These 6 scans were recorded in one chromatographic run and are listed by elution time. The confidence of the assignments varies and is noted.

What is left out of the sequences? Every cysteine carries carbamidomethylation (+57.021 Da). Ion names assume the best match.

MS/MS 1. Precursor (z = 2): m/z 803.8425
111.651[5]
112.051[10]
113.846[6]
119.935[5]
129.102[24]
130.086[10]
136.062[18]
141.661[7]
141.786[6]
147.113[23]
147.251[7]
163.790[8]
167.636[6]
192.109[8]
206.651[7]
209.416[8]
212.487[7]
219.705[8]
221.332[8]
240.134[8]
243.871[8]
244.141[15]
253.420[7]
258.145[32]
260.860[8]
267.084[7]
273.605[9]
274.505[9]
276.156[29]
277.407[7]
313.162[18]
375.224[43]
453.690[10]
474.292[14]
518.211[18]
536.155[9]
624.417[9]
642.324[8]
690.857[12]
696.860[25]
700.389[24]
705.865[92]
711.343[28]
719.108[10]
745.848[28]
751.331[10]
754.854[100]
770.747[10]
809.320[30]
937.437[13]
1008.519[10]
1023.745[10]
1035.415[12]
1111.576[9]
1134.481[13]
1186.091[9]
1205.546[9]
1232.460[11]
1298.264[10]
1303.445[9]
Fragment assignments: 754.854 parent-98(2+), 375.224 y3, 258.145 y2-18, 809.320 b7-98, 276.156 y2, 129.102 y1-18, 700.389 y6, 147.113 y1, 313.162 b3-98, 518.211 b9-98(2+), 244.141 b2, 474.292 y4, 1134.481 b10-98, 1035.415 b9-98, 1232.460 b10, 453.690 b8-98(2+), 130.086 y1-17, 642.324 b6-98
Assignment: RSS[Phospho]SELS[Phospho]PEVVEK
Reliability: 0.75
Lower-ranked matches: RSSS[Phospho]ELS[Phospho]PEVVEK 0.15; RS[Phospho]SSELS[Phospho]PEVVEK 0.05
The peaks do not settle the modification site.

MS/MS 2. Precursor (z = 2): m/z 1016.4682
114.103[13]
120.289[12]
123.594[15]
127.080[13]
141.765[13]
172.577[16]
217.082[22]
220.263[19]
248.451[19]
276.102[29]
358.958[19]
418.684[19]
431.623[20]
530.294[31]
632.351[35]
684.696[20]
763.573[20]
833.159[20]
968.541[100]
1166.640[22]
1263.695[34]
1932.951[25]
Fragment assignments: 968.541 y10, 632.351 y13(2+), 1263.695 y13, 217.082 b2, 1166.640 y12
Assignment: SEVDGGS[Phospho]GPPTPGPTTTLGPK
Reliability: 0.55

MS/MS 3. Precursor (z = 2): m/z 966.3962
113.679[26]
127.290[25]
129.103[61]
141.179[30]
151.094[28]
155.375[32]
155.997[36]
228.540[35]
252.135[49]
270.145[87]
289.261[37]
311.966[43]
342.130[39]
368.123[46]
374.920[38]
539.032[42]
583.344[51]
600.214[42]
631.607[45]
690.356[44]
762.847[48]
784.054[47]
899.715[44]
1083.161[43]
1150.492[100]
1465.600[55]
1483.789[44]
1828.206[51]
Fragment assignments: 1150.492 y9, 270.145 b3-98, 129.103 y1-18, 1465.600 y12, 368.123 b3, 600.214 int(PEDEE), 342.130 int(PED)
Assignment: S[Phospho]SLVDEAPEDEEFEQK
Reliability: 0.40
Lower-ranked matches: SS[Phospho]LVDEAPEDEEFEQK 0.20
The peaks do not settle the modification site.

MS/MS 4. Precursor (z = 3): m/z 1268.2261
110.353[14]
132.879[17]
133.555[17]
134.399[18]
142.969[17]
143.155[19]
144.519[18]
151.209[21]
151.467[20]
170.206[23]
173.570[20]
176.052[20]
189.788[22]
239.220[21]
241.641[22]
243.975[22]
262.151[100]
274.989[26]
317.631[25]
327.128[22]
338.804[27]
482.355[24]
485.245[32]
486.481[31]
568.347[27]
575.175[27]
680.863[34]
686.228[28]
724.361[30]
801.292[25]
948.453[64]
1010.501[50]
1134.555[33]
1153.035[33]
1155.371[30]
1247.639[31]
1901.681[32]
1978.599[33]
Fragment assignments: 262.151 y2, 948.453 y8, 1010.501 y19(2+), 680.863 y12(2+), 1134.555 y10, 1247.639 y11, 724.361 y6
Assignment: ADS[Phospho]PHVS[Phospho]GNEADTASLAPVDSSSSLLSVSHALYDSR
Reliability: 0.20
Lower-ranked matches: ADS[Phospho]PHVSGNEADTAS[Phospho]LAPVDSSSSLLSVSHALYDSR 0.20; ADS[Phospho]PHVSGNEADT[Phospho]ASLAPVDSSSSLLSVSHALYDSR 0.10
The peaks do not settle the modification site.

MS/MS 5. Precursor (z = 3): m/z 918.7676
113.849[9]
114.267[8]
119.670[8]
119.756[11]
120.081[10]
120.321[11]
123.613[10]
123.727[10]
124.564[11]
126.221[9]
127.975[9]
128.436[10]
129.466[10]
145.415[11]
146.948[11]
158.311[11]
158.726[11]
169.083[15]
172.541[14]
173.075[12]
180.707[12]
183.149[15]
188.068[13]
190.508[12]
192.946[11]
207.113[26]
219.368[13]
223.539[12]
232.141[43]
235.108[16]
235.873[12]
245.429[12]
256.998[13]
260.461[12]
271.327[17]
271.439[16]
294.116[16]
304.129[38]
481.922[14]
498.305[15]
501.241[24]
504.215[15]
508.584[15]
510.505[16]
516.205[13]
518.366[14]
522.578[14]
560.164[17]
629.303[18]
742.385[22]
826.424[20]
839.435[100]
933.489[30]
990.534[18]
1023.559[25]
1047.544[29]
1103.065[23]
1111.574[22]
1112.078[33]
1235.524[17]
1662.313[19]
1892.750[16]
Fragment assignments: 839.435 y8, 232.141 y2, 304.129 b3-98, 1112.078 y20(2+)+i, 933.489 y17(2+), 1047.544 y19(2+), 207.113 a2, 1023.559 y10, 501.241 y5, 1103.065 y20-17(2+), 1111.574 y20(2+), 742.385 y7, 826.424 y15(2+), 629.303 y6, 235.108 b2, 498.305 int(LIRD), 516.205 int(RDED), 120.081 Imm-F
Assignment: SFS[Phospho]MQDLTLIRDEDALPLQGPDGR
Reliability: 0.95
Lower-ranked matches: S[Phospho]FSMQDLTLIRDEDALPLQGPDGR 0.05
The peaks do not settle the modification site.

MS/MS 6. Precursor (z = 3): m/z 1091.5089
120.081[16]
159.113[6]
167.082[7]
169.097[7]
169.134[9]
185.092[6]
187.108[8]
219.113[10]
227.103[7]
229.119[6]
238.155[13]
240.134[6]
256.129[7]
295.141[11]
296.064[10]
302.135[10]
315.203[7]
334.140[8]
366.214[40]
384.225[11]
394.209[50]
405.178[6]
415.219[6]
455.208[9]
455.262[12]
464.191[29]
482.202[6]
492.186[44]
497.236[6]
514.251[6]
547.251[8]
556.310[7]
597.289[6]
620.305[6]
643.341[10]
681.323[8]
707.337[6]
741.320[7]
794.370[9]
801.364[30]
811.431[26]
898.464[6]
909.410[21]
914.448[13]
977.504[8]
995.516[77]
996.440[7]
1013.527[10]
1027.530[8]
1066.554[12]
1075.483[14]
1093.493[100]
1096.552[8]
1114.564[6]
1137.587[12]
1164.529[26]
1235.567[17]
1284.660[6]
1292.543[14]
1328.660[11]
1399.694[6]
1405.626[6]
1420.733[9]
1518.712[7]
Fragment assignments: 1093.493 y11, 995.516 y11-98, 394.209 b5-98, 492.186 b5, 464.191 y4-18, 1164.529 y12, 811.431 y9-98, 909.410 y9, 1235.567 y13, 120.081 Imm-F, 1075.483 y11-18, 1292.543 b13, 1066.554 y12-98, 1137.587 y13-98, 455.262 y5-98, 295.141 b4-98, 384.225 y4-98, 296.064 b3, 302.135 int(SVD), 219.113 int(AF), 643.341 y7-98, 1420.733 b15-98, 794.370 b9-98, 455.208 y9(2+), 334.140 int(DAF), 547.251 y11(2+), 187.108 int(SV), 741.320 y7, 996.440 y10, 256.129 int(APS), 556.310 y6-98, 315.203 y3, 167.082 int(PS-18), 169.097 int(AP), 227.103 int(PE), 1518.712 b15, 1405.626 b14, 514.251 int(PESSL), 707.337 b8-98, 1284.660 y14-98, 405.178 int(DAFA), 229.119 int(DL), 898.464 y10-98, 597.289 int(PVPESS), 240.134 int(AAP), 185.092 int(PS), 415.219 int(LSVD), 482.202 y4, 620.305 b7-98, 159.113 int(SV-28)
Assignment: GAS[Phospho]PVPESSLTADLLSVDAFAAPSPASTAS[Phospho]PAK
Reliability: 0.99

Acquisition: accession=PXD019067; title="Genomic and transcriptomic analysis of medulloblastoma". The sample material stems from Mus musculus. Protein cleavage by trypsin. Acquisition instrument: LTQ Orbitrap Elite.